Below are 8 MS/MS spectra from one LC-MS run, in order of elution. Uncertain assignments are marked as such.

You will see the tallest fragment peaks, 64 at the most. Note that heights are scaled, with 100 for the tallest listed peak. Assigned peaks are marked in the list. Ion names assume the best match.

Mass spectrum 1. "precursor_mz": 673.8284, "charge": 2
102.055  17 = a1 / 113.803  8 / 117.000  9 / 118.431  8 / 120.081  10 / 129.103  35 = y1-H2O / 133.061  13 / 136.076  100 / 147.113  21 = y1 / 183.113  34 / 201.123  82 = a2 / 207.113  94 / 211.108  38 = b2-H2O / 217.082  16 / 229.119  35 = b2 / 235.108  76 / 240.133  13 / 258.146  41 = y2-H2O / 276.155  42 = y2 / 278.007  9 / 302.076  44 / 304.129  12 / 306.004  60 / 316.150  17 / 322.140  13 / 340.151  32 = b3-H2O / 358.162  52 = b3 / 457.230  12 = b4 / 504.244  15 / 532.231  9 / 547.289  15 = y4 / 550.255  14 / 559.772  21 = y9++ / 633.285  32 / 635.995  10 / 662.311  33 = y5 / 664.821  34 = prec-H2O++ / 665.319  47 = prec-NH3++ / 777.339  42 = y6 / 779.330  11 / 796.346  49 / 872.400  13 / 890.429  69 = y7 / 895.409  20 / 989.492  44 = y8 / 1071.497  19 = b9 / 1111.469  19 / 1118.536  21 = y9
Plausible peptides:
1) EVEVIDDRDEK | confident, 99%
Modified residues: none; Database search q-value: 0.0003
Likely interfering peptide: YASEVYEKENN [z=2] - y1 133.061, b2 235.108, b3 322.140, y4 504.244, b5 550.255, y5 633.285, y6 796.346

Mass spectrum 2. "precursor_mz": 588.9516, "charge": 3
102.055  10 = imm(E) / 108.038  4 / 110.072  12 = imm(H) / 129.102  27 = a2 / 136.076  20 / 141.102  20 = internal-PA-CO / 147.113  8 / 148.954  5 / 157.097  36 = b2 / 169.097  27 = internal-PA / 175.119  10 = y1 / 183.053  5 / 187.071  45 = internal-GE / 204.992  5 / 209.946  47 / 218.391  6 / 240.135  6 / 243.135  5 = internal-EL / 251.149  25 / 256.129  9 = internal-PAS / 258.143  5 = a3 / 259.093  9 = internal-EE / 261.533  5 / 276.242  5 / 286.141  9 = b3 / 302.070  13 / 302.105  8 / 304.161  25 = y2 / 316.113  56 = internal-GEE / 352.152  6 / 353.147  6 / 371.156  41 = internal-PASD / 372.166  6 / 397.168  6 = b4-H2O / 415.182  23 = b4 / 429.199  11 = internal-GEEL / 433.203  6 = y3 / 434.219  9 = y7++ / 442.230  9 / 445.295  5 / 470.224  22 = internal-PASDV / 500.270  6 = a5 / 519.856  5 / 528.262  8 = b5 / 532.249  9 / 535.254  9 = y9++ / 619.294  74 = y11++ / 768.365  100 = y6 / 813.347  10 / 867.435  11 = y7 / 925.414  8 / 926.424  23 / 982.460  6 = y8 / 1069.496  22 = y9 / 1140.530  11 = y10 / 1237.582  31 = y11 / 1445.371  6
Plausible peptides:
1) VGEELPASDVPTHEER | confident, 99%
Modified residues: none; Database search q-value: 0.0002

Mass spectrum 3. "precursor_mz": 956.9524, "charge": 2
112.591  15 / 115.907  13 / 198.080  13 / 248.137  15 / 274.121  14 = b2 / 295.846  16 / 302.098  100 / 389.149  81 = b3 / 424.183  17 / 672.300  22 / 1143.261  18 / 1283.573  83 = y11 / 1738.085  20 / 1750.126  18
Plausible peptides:
1) LC[Carbamidomethyl]DLKDEDLDSTYVAR | possible, 60%
2) anything else | possible, 40%

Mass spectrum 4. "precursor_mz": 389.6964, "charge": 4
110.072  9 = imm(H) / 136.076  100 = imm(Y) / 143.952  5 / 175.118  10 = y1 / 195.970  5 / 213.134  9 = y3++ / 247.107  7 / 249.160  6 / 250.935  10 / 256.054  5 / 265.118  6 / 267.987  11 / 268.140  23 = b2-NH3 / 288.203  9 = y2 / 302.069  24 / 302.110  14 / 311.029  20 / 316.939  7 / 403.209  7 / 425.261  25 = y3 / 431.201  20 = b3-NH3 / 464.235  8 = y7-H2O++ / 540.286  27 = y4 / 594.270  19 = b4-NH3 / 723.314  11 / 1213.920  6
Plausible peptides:
1) QRYYEYLDHLR | probable, 90%
Modified residues: none; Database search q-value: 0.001

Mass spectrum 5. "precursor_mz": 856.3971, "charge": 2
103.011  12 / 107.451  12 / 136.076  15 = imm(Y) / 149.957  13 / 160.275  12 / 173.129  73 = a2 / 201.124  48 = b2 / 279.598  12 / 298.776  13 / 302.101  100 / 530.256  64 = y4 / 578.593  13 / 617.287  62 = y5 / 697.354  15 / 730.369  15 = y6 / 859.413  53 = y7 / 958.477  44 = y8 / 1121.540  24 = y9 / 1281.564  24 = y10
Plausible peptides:
1) TVETC[Carbamidomethyl]YVELSPEER | confident, 99%
Modified residues: carbamidomethylation on C5; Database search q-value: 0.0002

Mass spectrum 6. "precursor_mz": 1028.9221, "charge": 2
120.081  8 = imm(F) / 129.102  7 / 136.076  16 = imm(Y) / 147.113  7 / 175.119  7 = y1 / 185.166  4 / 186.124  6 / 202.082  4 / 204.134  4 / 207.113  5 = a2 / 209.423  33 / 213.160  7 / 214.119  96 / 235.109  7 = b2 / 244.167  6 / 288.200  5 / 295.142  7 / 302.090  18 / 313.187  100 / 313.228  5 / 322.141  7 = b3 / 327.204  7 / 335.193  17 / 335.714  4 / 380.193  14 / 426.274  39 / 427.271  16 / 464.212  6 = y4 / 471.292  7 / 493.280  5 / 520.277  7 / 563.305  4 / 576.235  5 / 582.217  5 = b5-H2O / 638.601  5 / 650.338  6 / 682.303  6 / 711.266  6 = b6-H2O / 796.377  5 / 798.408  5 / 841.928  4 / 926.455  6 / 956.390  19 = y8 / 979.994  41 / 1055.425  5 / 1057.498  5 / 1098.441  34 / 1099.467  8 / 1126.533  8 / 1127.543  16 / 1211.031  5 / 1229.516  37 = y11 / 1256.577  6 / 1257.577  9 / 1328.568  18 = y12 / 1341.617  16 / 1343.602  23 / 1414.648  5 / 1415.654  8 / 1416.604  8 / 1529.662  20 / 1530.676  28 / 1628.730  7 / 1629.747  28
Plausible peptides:
1) SFSYDEVMAAC[Carbamidomethyl]NAFSSDR | probable, 90%
Modified residues: carbamidomethylation on C11; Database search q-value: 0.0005

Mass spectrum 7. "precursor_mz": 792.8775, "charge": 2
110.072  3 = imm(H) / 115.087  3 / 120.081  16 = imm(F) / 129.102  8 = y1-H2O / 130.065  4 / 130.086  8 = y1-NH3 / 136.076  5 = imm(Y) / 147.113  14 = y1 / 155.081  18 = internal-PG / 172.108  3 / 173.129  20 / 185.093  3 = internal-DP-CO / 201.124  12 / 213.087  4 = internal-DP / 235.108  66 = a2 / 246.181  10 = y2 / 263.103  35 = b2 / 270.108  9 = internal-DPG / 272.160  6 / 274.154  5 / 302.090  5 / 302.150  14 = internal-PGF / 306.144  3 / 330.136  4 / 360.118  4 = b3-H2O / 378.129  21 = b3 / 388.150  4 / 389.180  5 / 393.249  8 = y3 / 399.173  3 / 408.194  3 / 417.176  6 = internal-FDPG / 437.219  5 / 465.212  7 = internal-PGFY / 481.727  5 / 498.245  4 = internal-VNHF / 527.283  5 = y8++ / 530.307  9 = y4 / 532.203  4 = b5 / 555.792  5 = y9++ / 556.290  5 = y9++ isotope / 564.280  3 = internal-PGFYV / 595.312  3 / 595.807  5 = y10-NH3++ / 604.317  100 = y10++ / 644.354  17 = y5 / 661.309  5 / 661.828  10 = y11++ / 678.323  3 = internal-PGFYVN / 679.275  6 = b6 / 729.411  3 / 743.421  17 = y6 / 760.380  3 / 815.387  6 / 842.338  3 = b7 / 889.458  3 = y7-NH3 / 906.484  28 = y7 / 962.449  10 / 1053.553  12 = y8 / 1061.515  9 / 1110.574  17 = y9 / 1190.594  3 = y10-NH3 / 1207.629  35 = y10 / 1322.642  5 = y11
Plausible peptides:
1) DFDPGFYVNHFVK | confident, 99%
Modified residues: none; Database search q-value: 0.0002

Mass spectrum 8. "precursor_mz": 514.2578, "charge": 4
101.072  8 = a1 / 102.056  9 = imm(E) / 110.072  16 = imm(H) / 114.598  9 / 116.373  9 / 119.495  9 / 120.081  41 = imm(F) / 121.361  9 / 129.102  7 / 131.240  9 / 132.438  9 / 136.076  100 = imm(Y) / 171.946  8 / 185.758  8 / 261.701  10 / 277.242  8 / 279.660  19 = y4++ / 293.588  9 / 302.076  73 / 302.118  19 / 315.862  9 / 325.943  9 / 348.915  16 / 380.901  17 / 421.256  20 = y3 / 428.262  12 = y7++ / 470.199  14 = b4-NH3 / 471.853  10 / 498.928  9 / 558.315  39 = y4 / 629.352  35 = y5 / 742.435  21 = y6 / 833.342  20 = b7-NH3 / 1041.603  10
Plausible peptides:
1) QSDRFSEYGEILAHVFR | probable, 90%
Modified residues: none; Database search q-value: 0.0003

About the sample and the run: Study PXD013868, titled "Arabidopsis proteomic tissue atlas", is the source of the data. Species sampled: Arabidopsis thaliana. Protease used: trypsin. Precursors were fragmented using HCD; instrument: Q Exactive HF.